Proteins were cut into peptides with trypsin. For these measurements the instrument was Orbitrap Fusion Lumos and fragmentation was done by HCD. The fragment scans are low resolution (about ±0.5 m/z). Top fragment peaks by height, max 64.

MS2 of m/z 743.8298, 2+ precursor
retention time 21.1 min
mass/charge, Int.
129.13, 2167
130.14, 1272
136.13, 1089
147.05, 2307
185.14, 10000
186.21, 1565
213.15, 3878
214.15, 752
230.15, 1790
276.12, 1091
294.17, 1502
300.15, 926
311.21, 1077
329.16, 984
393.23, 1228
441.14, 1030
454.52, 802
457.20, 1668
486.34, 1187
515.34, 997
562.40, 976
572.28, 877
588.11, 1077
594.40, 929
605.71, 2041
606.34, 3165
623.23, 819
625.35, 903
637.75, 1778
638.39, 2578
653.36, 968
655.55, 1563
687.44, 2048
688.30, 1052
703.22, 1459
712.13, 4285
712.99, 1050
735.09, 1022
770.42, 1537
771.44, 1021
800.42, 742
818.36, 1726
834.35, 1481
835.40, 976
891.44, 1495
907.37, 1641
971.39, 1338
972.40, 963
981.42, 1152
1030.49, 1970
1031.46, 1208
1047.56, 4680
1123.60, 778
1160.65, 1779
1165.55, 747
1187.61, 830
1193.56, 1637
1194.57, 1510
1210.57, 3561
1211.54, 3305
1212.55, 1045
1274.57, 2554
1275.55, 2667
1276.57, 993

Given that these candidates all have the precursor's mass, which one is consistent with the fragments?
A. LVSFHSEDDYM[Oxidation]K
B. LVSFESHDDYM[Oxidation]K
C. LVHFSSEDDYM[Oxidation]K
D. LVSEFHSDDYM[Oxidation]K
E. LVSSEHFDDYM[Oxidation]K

E, sequence LVSSEHFDDYM[Oxidation]K.

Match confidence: confident
Ions assigned:
129.13  y1-H2O
136.13  immonium Y
147.05  y1
185.14  a2
213.15  b2
276.12  y2-H2O
294.17  y2
300.15  b3
457.20  y3
486.34  y7^2
572.28  y4
594.40  y9^2
625.35  a6
637.75  y10^2
653.36  b6
687.44  y5 or y11^2
735.09  p-H2O^2
800.42  b7
834.35  y6
835.40  y6 M+1
971.39  y7
972.40  y7 M+1
1030.49  b9
1031.46  b9 M+1
1165.55  a10
1187.61  y9
1193.56  b10
1194.57  b10 M+1
1274.57  y10